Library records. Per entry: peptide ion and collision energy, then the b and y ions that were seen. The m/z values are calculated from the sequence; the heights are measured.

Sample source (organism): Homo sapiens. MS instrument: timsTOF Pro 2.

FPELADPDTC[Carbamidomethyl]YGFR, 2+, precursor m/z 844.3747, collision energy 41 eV
{374.171, 100.0} (b(3)),{558.292, 52.6} (b(5)),{673.319, 63.7} (b(6)),{702.303, 88.9} (y(5)),{803.350, 39.3} (y(6)),{918.377, 100.0} (y(7)),
{1015.430, 27.4} (y(8)),{1130.457, 50.4} (y(9)),{1201.494, 40.0} (y(10)),{1314.578, 32.6} (y(11)),{1443.621, 36.3} (y(12))

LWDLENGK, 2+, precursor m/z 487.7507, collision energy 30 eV
{300.171, 19.7} (b(2)),{415.198, 33.3} (b(3)),{447.220, 65.7} (y(4)),{560.304, 60.9} (y(5)),{657.324, 26.7} (b(5)),{675.331, 38.5} (y(6)),
{771.367, 19.4} (b(6)),{861.410, 100.0} (y(7))

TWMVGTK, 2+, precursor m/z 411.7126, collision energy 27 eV
{288.134, 56.8} (b(2)),{305.182, 94.9} (y(3)),{404.250, 52.5} (y(4)),{419.175, 100.0} (b(3)),{535.291, 89.8} (y(5)),{721.370, 38.1} (y(6))

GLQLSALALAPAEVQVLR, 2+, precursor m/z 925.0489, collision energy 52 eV
{614.398, 66.0} (y(5)),{683.409, 65.1} (b(7)),{911.531, 68.8} (y(8)),{982.568, 74.5} (y(9)),{1095.652, 100.0} (y(10)),{1166.689, 96.2} (y(11))

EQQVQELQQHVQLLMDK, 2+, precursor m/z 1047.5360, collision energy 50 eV
{258.108, 61.1} (b(2)),{262.140, 46.5} (y(2)),{386.167, 70.1} (b(3)),{393.180, 100.0} (y(3)),{485.235, 69.4} (b(4)),{506.264, 37.5} (y(4)),
{613.294, 27.8} (b(5)),{619.348, 45.8} (y(5)),{742.337, 52.1} (b(6)),{747.407, 80.6} (y(6)),{846.475, 85.4} (y(7)),{855.421, 52.1} (b(7)),
{983.479, 34.7} (b(8)),{983.534, 96.5} (y(8)),{1111.538, 61.1} (b(9)),{1111.593, 28.5} (y(9)),{1239.651, 6.2} (y(10)),{1347.665, 27.8} (b(11)),
{1352.735, 31.9} (y(11)),{1475.724, 6.2} (b(12)),{1609.837, 34.0} (y(13))

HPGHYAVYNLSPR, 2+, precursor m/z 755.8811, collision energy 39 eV
{359.204, 77.8} (y(3)),{429.199, 38.9} (b(4)),{586.331, 60.0} (y(5)),{592.263, 93.3} (b(5)),{749.394, 100.0} (y(6)),{848.462, 64.5} (y(7)),
{919.500, 72.2} (y(8)),{1082.563, 56.7} (y(9)),{1219.622, 50.0} (y(10)),{1276.643, 61.1} (y(11)),{1373.696, 48.9} (y(12))

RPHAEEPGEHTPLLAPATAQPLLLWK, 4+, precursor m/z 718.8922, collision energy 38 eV
{333.192, 17.0} (y(2)),{385.252, 33.2} (y(6)^2),{446.276, 47.9} (y(3)),{559.360, 17.8} (y(4)),{570.763, 44.7} (b(10)^2),{619.369, 30.1} (y(11)^2),
{621.286, 66.0} (b(11)^2),{669.813, 38.9} (b(12)^2),{672.444, 18.4} (y(5)),{720.342, 34.0} (b(6)),{726.355, 57.8} (b(13)^2),{769.497, 100.0} (y(6)),
{782.897, 49.6} (b(14)^2),{818.416, 18.9} (b(15)^2),{866.942, 32.3} (b(16)^2),{874.417, 6.6} (b(8)),{897.556, 24.4} (y(7)),{968.593, 20.0} (y(8)),
{988.503, 60.0} (b(19)^2),{1003.459, 22.2} (b(9)),{1052.532, 15.1} (b(20)^2),{1069.641, 3.0} (y(9)),{1140.518, 17.8} (b(10)),{1140.678, 3.0} (y(10)),
{1241.566, 20.8} (b(11))

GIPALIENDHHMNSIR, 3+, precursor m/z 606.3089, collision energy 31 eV
{379.192, 53.6} (y(6)^2),{489.278, 46.4} (y(4)),{562.257, 47.3} (y(9)^2),{620.318, 53.6} (y(5)),{626.778, 100.0} (y(10)^2),{683.320, 74.6} (y(11)^2),
{739.862, 34.1} (y(12)^2),{757.377, 4.1} (y(6)),{775.381, 39.1} (y(13)^2),{823.907, 46.8} (y(14)^2),{894.436, 15.0} (y(7)),{1009.463, 27.7} (y(8))

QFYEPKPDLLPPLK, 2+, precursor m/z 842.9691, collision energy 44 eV
{276.134, 95.7} (b(2)),{357.250, 29.2} (y(3)),{439.198, 50.8} (b(3)),{454.302, 100.0} (y(4)),{567.386, 56.2} (y(5)),{568.240, 38.9} (b(4)),
{680.471, 34.1} (y(6)),{892.550, 32.4} (y(8)),{1117.698, 44.9} (y(10)),{1231.636, 55.1} (b(10)),{1409.804, 21.1} (y(12))